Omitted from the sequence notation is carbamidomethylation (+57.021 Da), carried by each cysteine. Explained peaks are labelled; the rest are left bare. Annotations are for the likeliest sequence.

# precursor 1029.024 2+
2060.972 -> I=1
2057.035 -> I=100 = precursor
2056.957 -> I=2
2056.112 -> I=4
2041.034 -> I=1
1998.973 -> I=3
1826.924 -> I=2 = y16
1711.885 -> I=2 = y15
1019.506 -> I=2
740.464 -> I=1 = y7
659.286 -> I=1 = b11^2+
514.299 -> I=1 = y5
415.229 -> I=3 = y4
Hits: {"MVDWQDGEEKVIIVGPNK": "90%"}
Modified residues: none | Chemical formula: C91H145N23O29S | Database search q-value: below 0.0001 | Order not fixed by the main ion series: M1-V2, W4-V11, G15-K18

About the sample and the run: Species: Chryseobacterium nematophagum. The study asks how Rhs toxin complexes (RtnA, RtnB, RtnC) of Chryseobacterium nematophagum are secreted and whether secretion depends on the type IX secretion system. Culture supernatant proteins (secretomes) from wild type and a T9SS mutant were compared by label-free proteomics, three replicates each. Recorded for this sample: material: culture supernatant (secreted proteins); genotype: wild type; time: overnight culture; extract: TCA precipitation. Proteolysis: trypsin. Source instrument: timsTOF HT.